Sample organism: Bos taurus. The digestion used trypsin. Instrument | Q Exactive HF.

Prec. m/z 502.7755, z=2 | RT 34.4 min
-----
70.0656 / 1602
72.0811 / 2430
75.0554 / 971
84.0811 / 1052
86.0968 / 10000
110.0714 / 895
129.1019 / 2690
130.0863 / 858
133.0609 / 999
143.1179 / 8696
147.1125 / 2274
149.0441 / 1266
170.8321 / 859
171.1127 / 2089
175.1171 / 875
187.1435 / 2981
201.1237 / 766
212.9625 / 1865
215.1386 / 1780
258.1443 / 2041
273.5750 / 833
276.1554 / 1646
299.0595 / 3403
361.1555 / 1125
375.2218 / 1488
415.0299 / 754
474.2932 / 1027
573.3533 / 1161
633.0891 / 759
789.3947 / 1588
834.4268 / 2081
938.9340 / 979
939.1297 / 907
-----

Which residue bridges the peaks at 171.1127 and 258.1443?
The distance between the peaks is 87.0316, which fits the residue mass of serine (S), 87.0320.

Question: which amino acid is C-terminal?
Lysine (K)

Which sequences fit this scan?
GISC[+71.0371]VVVEK
Estimated probability: 99%

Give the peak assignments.
72.08  imm(V)
84.08  imm(K-NH3)
86.10  imm(L/I)
129.10  y1-H2O
130.09  y1-NH3
143.12  a2
147.11  y1
171.11  b2
201.12  int IS
258.14  b3
276.16  y2
361.16  int SC[+71.0371]V
375.22  y3
474.29  y4
573.35  y5
834.43  y7

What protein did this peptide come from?
Isobutyryl-CoA dehydrogenase, mitochondrial (ACAD8, Q0NXR6), residues 215 to 223.

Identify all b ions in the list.
b2 and b3.

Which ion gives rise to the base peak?
The peak at m/z 86.0968 is imm(L/I): the immonium ion of leucine or isoleucine.